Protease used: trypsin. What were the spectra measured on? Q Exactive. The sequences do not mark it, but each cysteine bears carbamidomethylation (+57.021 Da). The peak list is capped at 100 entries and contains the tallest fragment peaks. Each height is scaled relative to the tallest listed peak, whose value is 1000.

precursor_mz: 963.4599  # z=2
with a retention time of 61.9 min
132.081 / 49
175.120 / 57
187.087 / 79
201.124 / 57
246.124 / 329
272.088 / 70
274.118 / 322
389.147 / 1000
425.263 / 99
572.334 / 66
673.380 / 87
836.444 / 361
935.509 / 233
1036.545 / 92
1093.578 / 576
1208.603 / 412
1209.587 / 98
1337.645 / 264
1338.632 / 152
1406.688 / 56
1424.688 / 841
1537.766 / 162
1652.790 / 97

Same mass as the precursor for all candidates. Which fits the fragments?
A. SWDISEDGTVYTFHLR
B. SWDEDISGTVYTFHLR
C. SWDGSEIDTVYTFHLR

It is A, SWDISEDGTVYTFHLR.

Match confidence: 99%
Labelled peaks: 175.120 is y1, 425.263 is y3, 572.334 is y4, 673.380 is y5, 836.444 is y6, 935.509 is y7, 1036.545 is y8, 1093.578 is y9, 1208.603 is y10, 1337.645 is y11, 1424.688 is y12, 1537.766 is y13, 1652.790 is y14, 274.118 is b2, 389.147 is b3, 1406.688 is y12-H2O, 246.124 is a2, 201.124 is internal IS